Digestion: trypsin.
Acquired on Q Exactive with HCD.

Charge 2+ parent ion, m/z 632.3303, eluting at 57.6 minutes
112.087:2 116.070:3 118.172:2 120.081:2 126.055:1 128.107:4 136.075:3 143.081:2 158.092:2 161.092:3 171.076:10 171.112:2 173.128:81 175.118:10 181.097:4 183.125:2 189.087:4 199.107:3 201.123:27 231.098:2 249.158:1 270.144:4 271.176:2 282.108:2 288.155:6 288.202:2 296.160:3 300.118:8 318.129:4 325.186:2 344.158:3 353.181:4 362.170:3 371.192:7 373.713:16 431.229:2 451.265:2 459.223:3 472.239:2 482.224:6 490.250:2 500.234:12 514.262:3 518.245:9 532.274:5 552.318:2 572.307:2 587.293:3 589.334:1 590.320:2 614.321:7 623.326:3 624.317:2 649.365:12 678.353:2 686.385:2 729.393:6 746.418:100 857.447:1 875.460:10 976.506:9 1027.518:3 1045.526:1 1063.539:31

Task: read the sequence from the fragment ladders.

The precursor ion (m/z 632.3303, charge 2+) has a neutral mass of 1262.646 Da.

y-ion series, C-terminus onward, starting at 19.018 (water plus a proton):
y1 175.118: +156.100 = R
y2 288.202: +113.084 = L/I
y3 451.265: +163.063 = Y
y4 552.318: +101.053 = T
y5 649.365: +97.047 = P
y6 746.418: +97.053 = P
y7 875.460: +129.042 = E
y8 976.506: +101.046 = T
y9 1063.539: +87.033 = S
Between the last y ion and the whole peptide (MH+): 200.11 = possibly L/I + S, or T + V (order not shown)

b series, read from the N-terminus, starting from a proton (1.007):
b2 201.123: +200.116 = possibly L/I + S, or T + V (order not shown)
b3 288.155: +87.032 = S
b5 518.245: +230.090 = possibly E + T, or M + V (order not shown)

From these steps alone: <gap 200.116>STEPPTYLR. I and L are not distinguished.

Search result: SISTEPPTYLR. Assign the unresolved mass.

SI weighs 200.116, for the gap of 200.116.
The whole peptide comes to 1262.651 Da, against 1262.646 measured.

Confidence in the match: high
Matched peaks: immonium R-NH3 112.087; immonium Y 136.075; y1-NH3 158.092; internal ST-CO 161.092; internal ST-H2O 171.076; internal PT-CO 171.112; a2 173.128; y1 175.118; internal PT-H2O 181.097; internal ST 189.087; internal PT 199.107; b2 201.123; internal TE 231.098; b3-H2O 270.144; y2-NH3 271.176; b3 288.155; y2 288.202; internal PPT 296.160; internal STE-H2O 300.118; internal STE 318.129; y5^2 325.186; internal PTY-H2O 344.158; internal PTY 362.170; b4-H2O 371.192; y6^2 373.713; y3 451.265; internal PPTY 459.223; a5 490.250; b5-H2O 500.234; b5 518.245; y9^2 532.274; y4 552.318; internal PPTYL 572.307; precursor-H2O^2 623.326; y5 649.365; y6-NH3 729.393; y6 746.418; y7-H2O 857.447; y7 875.460; y8 976.506; y9-H2O 1045.526; y9 1063.539